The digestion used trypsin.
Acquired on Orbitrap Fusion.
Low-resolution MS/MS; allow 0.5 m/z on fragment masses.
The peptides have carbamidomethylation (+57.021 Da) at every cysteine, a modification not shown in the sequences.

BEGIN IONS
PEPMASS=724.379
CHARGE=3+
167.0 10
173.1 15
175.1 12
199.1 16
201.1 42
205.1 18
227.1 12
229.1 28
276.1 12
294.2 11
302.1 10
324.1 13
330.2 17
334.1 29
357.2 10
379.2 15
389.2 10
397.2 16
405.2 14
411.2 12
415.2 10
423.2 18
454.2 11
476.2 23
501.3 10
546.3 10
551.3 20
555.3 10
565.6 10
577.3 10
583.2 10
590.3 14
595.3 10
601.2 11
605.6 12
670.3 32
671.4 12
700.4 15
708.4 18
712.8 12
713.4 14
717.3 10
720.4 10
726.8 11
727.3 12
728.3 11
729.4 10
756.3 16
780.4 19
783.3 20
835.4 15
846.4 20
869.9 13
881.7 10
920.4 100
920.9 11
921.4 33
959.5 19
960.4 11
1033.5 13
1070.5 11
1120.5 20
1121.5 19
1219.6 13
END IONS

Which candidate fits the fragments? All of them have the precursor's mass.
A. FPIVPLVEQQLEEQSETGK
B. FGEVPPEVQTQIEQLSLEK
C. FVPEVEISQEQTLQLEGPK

B, namely FGEVPPEVQTQIEQLSLEK.

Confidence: very high, 99%
Explained peaks:
- 205.1: b(2)
- 276.1: y(2)
- 334.1: b(3)
- 389.2: y(3)
- 405.2: a(4)
- 415.2: b(4)-H2O
- 476.2: y(4)
- 595.3: y(10)++
- 700.4: y(6)-NH3
- 708.4: y(12)++
- 717.3: y(6)
- 756.3: b(7)
- 846.4: y(7)
- 869.9: y(15)++
- 959.5: y(8)
- 960.4: y(8) M+1
- 1070.5: y(9)-NH3